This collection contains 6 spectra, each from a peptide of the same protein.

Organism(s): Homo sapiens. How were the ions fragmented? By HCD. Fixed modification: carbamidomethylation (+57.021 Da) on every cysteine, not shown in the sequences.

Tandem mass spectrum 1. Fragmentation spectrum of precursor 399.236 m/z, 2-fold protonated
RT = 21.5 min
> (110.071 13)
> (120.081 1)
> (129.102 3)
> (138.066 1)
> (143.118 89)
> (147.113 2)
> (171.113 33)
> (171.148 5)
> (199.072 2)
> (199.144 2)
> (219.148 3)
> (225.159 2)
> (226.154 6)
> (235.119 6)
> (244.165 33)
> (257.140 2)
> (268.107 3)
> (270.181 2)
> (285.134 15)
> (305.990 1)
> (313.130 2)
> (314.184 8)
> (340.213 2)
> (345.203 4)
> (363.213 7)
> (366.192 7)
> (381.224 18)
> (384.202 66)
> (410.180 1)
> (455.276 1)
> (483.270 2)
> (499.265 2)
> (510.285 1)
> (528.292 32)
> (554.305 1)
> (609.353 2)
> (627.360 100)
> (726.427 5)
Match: AVVFHPK (0.99)
Assignments:
> (110.071 13) = imm. H
> (120.081 1) = imm. F
> (129.102 3) = y1-H2O
> (138.066 1) = ?
> (143.118 89) = a2
> (147.113 2) = y1
> (171.113 33) = b2
> (171.148 5) = internal VV-CO
> (199.072 2) = ?
> (199.144 2) = internal VV
> (219.148 3) = ?
> (225.159 2) = ?
> (226.154 6) = y2-H2O
> (235.119 6) = internal HP
> (244.165 33) = y2
> (257.140 2) = internal FH-CO
> (268.107 3) = ?
> (270.181 2) = b3
> (285.134 15) = internal FH
> (305.990 1) = ?
> (313.130 2) = ?
> (314.184 8) = y5²⁺
> (340.213 2) = ?
> (345.203 4) = ?
> (363.213 7) = y3-H2O
> (366.192 7) = ?
> (381.224 18) = y3
> (384.202 66) = internal VFH
> (410.180 1) = ?
> (455.276 1) = ?
> (483.270 2) = internal VVFH
> (499.265 2) = ?
> (510.285 1) = y4-H2O
> (528.292 32) = y4
> (554.305 1) = b5
> (609.353 2) = ?
> (627.360 100) = y5
> (726.427 5) = y6

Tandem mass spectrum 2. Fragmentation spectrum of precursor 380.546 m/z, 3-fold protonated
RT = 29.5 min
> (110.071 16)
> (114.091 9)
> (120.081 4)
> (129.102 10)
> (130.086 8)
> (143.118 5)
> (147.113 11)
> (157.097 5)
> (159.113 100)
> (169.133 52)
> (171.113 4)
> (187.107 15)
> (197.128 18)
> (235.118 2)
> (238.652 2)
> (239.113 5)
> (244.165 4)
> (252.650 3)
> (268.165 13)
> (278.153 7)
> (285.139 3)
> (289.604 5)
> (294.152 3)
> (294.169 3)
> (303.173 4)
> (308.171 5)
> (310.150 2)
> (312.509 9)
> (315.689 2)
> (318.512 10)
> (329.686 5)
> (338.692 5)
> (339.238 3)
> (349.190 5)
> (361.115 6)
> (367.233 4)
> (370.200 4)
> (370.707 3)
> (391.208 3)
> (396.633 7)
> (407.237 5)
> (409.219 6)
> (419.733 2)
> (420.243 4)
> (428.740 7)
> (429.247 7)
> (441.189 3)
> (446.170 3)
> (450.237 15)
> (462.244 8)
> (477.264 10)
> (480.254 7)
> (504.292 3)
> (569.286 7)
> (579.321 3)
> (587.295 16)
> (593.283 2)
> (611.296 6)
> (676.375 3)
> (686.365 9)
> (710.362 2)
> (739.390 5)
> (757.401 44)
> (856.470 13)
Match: SVPVAVHTAMK (0.99)
Assignments:
> (110.071 16) = imm. H
> (114.091 9) = ?
> (120.081 4) = ?
> (129.102 10) = y1-H2O
> (130.086 8) = y1-NH3
> (143.118 5) = internal VA-CO
> (147.113 11) = y1
> (157.097 5) = ?
> (159.113 100) = a2
> (169.133 52) = internal VP-CO
> (171.113 4) = internal VA
> (187.107 15) = b2
> (197.128 18) = internal VP
> (235.118 2) = ?
> (238.652 2) = ?
> (239.113 5) = internal HT
> (244.165 4) = ?
> (252.650 3) = ?
> (268.165 13) = internal PVA
> (278.153 7) = y2
> (285.139 3) = ?
> (289.604 5) = ?
> (294.152 3) = y5²⁺
> (294.169 3) = ?
> (303.173 4) = ?
> (308.171 5) = internal AVH
> (310.150 2) = internal HTA
> (312.509 9) = ?
> (315.689 2) = ?
> (318.512 10) = y9³⁺
> (329.686 5) = ?
> (338.692 5) = ?
> (339.238 3) = ?
> (349.190 5) = y3
> (361.115 6) = ?
> (367.233 4) = internal VPVA
> (370.200 4) = y7-H2O²⁺
> (370.707 3) = ?
> (391.208 3) = ?
> (396.633 7) = ?
> (407.237 5) = internal VAVH
> (409.219 6) = internal AVHT
> (419.733 2) = y8-H2O²⁺
> (420.243 4) = ?
> (428.740 7) = y8²⁺
> (429.247 7) = ?
> (441.189 3) = internal HTAM
> (446.170 3) = ?
> (450.237 15) = y4
> (462.244 8) = ?
> (477.264 10) = y9²⁺
> (480.254 7) = ?
> (504.292 3) = internal PVAVH
> (569.286 7) = y5-H2O
> (579.321 3) = ?
> (587.295 16) = y5
> (593.283 2) = ?
> (611.296 6) = ?
> (676.375 3) = ?
> (686.365 9) = y6
> (710.362 2) = ?
> (739.390 5) = y7-H2O
> (757.401 44) = y7
> (856.470 13) = y8

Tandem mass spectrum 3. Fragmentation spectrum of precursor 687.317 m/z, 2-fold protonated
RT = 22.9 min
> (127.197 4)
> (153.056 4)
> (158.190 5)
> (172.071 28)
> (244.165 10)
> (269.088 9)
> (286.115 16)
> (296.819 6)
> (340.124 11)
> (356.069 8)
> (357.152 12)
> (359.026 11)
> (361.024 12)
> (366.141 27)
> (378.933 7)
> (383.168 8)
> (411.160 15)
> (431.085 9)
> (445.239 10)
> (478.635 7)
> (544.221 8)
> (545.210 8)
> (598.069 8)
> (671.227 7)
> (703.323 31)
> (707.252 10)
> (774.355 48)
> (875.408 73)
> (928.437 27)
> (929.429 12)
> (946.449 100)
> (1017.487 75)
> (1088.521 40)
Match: NGNAAATAEENSPK (0.99)
Assignments:
> (127.197 4) = ?
> (153.056 4) = ?
> (158.190 5) = ?
> (172.071 28) = b2
> (244.165 10) = y2
> (269.088 9) = b3-NH3
> (286.115 16) = b3
> (296.819 6) = ?
> (340.124 11) = b4-NH3
> (356.069 8) = ?
> (357.152 12) = b4
> (359.026 11) = ?
> (361.024 12) = ?
> (366.141 27) = ?
> (378.933 7) = ?
> (383.168 8) = ?
> (411.160 15) = b5-NH3
> (431.085 9) = ?
> (445.239 10) = y4
> (478.635 7) = ?
> (544.221 8) = ?
> (545.210 8) = ?
> (598.069 8) = ?
> (671.227 7) = ?
> (703.323 31) = y6
> (707.252 10) = ?
> (774.355 48) = y7
> (875.408 73) = y8
> (928.437 27) = y9-H2O
> (929.429 12) = y9-NH3
> (946.449 100) = y9
> (1017.487 75) = y10
> (1088.521 40) = y11

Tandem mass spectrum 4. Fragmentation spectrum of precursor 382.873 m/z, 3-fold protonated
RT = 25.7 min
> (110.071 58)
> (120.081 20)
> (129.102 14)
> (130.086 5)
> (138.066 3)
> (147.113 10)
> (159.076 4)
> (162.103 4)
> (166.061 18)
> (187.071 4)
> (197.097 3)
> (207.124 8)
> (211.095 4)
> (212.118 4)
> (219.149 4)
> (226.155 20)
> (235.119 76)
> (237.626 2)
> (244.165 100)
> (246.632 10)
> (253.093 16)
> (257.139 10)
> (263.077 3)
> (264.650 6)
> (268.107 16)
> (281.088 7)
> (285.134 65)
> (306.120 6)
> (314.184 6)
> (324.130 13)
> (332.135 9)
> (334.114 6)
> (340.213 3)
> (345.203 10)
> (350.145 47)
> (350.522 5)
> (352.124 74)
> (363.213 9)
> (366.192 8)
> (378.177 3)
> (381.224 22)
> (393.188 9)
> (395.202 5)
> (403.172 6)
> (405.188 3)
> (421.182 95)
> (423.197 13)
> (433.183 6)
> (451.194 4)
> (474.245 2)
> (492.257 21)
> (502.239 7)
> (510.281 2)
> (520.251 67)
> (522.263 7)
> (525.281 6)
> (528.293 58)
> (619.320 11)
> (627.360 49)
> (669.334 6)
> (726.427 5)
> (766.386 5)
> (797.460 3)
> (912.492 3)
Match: PHDAVVFHPK (0.99)
Assignments:
> (110.071 58) = imm. H
> (120.081 20) = imm. F
> (129.102 14) = y1-H2O
> (130.086 5) = y1-NH3
> (138.066 3) = ?
> (147.113 10) = y1
> (159.076 4) = internal DA-CO
> (162.103 4) = ?
> (166.061 18) = ?
> (187.071 4) = internal DA
> (197.097 3) = ?
> (207.124 8) = a2
> (211.095 4) = b4²⁺
> (212.118 4) = ?
> (219.149 4) = ?
> (226.155 20) = y2-H2O
> (235.119 76) = b2
> (237.626 2) = ?
> (244.165 100) = y2
> (246.632 10) = ?
> (253.093 16) = internal HD
> (257.139 10) = internal FH-CO
> (263.077 3) = ?
> (264.650 6) = y4²⁺
> (268.107 16) = ?
> (281.088 7) = ?
> (285.134 65) = internal FH
> (306.120 6) = ?
> (314.184 6) = y5²⁺
> (324.130 13) = internal HDA
> (332.135 9) = b3-H2O
> (334.114 6) = ?
> (340.213 3) = ?
> (345.203 10) = ?
> (350.145 47) = b3
> (350.522 5) = y9³⁺
> (352.124 74) = ?
> (363.213 9) = y3-H2O
> (366.192 8) = ?
> (378.177 3) = ?
> (381.224 22) = y3
> (393.188 9) = a4
> (395.202 5) = ?
> (403.172 6) = b4-H2O
> (405.188 3) = ?
> (421.182 95) = b4
> (423.197 13) = internal HDAV
> (433.183 6) = ?
> (451.194 4) = ?
> (474.245 2) = ?
> (492.257 21) = a5
> (502.239 7) = b5-H2O
> (510.281 2) = y4-H2O
> (520.251 67) = b5
> (522.263 7) = ?
> (525.281 6) = y9²⁺
> (528.293 58) = y4
> (619.320 11) = b6
> (627.360 49) = y5
> (669.334 6) = ?
> (726.427 5) = y6
> (766.386 5) = b7
> (797.460 3) = y7
> (912.492 3) = y8

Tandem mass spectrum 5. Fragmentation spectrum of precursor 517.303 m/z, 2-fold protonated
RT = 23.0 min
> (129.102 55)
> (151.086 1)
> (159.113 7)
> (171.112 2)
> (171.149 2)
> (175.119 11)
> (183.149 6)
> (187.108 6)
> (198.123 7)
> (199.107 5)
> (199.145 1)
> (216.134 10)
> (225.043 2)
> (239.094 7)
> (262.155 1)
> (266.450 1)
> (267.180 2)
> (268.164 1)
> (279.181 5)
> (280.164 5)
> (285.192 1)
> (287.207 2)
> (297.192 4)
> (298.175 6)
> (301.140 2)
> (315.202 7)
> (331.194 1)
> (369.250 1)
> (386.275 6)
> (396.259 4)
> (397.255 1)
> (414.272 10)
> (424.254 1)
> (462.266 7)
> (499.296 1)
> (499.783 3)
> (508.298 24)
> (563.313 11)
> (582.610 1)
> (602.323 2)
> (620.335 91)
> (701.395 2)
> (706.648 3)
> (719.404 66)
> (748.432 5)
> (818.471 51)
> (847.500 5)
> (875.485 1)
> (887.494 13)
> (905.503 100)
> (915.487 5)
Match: KSVVGTSSLR (0.99)
Assignments:
> (129.102 55) = ?
> (151.086 1) = ?
> (159.113 7) = internal SV-CO
> (171.112 2) = ?
> (171.149 2) = internal VV-CO
> (175.119 11) = y1
> (183.149 6) = ?
> (187.108 6) = internal SV
> (198.123 7) = b2-H2O
> (199.107 5) = b2-NH3
> (199.145 1) = internal VV
> (216.134 10) = b2
> (225.043 2) = ?
> (239.094 7) = ?
> (262.155 1) = ?
> (266.450 1) = ?
> (267.180 2) = ?
> (268.164 1) = ?
> (279.181 5) = ?
> (280.164 5) = ?
> (285.192 1) = ?
> (287.207 2) = a3
> (297.192 4) = b3-H2O
> (298.175 6) = b3-NH3
> (301.140 2) = ?
> (315.202 7) = b3
> (331.194 1) = ?
> (369.250 1) = ?
> (386.275 6) = a4
> (396.259 4) = b4-H2O
> (397.255 1) = ?
> (414.272 10) = b4
> (424.254 1) = ?
> (462.266 7) = y4
> (499.296 1) = ?
> (499.783 3) = ?
> (508.298 24) = p-H2O²⁺
> (563.313 11) = y5
> (582.610 1) = ?
> (602.323 2) = y6-H2O
> (620.335 91) = y6
> (701.395 2) = y7-H2O
> (706.648 3) = ?
> (719.404 66) = y7
> (748.432 5) = ?
> (818.471 51) = y8
> (847.500 5) = ?
> (875.485 1) = ?
> (887.494 13) = y9-H2O
> (905.503 100) = y9
> (915.487 5) = ?

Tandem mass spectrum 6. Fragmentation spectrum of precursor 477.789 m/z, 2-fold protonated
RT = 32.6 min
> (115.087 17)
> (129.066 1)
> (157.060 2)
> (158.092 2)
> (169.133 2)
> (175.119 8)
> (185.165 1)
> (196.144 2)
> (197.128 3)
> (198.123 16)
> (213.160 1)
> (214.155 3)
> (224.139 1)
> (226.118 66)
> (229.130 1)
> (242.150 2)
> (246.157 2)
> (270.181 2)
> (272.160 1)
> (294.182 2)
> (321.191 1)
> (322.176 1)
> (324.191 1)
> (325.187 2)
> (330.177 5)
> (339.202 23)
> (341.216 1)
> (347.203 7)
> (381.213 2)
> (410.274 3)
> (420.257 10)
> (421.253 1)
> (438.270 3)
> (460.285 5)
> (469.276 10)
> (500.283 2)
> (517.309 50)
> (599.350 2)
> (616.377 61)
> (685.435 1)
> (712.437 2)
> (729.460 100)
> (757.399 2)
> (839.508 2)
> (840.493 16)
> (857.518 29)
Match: PQLVGITAR (0.99)
Assignments:
> (115.087 17) = ?
> (129.066 1) = ?
> (157.060 2) = ?
> (158.092 2) = y1-NH3
> (169.133 2) = ?
> (175.119 8) = y1
> (185.165 1) = internal LV-CO
> (196.144 2) = ?
> (197.128 3) = ?
> (198.123 16) = a2
> (213.160 1) = internal LV
> (214.155 3) = internal QL-CO
> (224.139 1) = ?
> (226.118 66) = b2
> (229.130 1) = y2-NH3
> (242.150 2) = internal QL
> (246.157 2) = y2
> (270.181 2) = internal LVG
> (272.160 1) = internal GIT
> (294.182 2) = ?
> (321.191 1) = b3-H2O
> (322.176 1) = b3-NH3
> (324.191 1) = ?
> (325.187 2) = ?
> (330.177 5) = y3-NH3
> (339.202 23) = b3
> (341.216 1) = internal QLV
> (347.203 7) = y3
> (381.213 2) = ?
> (410.274 3) = a4
> (420.257 10) = b4-H2O
> (421.253 1) = ?
> (438.270 3) = b4
> (460.285 5) = y4
> (469.276 10) = p-NH3²⁺
> (500.283 2) = y5-NH3
> (517.309 50) = y5
> (599.350 2) = y6-NH3
> (616.377 61) = y6
> (685.435 1) = ?
> (712.437 2) = y7-NH3
> (729.460 100) = y7
> (757.399 2) = ?
> (839.508 2) = y8-H2O
> (840.493 16) = y8-NH3
> (857.518 29) = y8

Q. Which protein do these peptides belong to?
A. Porphobilinogen deaminase (HMBS, P08397).

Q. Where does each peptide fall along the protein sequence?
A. NGNAAATAEENSPK (4-17), PHDAVVFHPK (119-128), AVVFHPK (122-128), KSVVGTSSLR (140-149), SVPVAVHTAMK (262-272), PQLVGITAR (313-321).

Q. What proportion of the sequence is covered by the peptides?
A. 54 of the 361 residues, or 15%.